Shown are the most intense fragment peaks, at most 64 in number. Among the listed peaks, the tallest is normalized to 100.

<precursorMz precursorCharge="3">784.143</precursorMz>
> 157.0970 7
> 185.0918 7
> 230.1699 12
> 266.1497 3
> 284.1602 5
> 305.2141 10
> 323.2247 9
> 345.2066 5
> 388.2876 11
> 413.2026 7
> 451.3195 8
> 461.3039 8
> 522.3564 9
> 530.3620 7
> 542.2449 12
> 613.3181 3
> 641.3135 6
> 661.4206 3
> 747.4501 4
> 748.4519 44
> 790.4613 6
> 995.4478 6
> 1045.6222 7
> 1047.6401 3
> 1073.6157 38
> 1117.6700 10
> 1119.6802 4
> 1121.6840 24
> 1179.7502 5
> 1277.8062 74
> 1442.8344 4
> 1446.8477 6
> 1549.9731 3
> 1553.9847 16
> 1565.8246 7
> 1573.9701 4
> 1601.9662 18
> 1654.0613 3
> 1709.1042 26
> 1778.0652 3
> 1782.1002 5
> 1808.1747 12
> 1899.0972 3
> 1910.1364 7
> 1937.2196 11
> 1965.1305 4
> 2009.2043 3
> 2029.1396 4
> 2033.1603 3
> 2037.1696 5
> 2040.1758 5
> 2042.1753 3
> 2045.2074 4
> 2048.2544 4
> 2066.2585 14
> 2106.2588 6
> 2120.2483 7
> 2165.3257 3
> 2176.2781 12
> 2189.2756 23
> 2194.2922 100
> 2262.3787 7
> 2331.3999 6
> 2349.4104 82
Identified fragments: 157.0970: a2+ | 185.0918: b2+ | 266.1497: b3-H2O+ | 284.1602: b3+ | 305.2141: intact tag | 413.2026: b4+ | 451.3195: y1+ | 522.3564: y2+ | 542.2449: b5+ | 613.3181: a6+ | 641.3135: b6+ | 661.4206: EVK[TMTpro] internal | 748.4519: y4+ | 790.4613: EEVK[TMTpro] internal | 1045.6222: a7+ | 1073.6157: b7+ | 1277.8062: y6+
Proposed peptide: SPVEEVK[TMTpro]PK[TMTpro]PEAK[TMTpro] (very high, 99%)
Modified residues: a TMTpro tag on K7, a TMTpro tag on K9 and a TMTpro tag on K13; Elemental formula: C88[13C]21H183N19[15N]6O30; Theoretical neutral mass: 2349.4089 Da; Matched intensity: 32%; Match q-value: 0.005; Measured neutral mass: 2349.407 Da; Residues the ladder does not order: S1-P2, P8-K9, P10-E11

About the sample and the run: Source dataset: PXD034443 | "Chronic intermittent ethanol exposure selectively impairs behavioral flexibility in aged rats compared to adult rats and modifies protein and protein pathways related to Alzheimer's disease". The sample analysed here came from Rattus norvegicus. Hippocampus homogenized in 8 M urea/HEPES by sonication, reduced with TCEP, alkylated with iodoacetamide, trypsin digested; TMTpro labelled, fractionated, phosphopeptides enriched for phospho runs; analysed on Q Exactive HF. Experimental condition: material: hippocampus; time: young adult (8 weeks old at start); tmt mix: ethanol gavage and water gavage rats; fraction: 24. Digestion was done with trypsin. Instrument used: Q Exactive HF.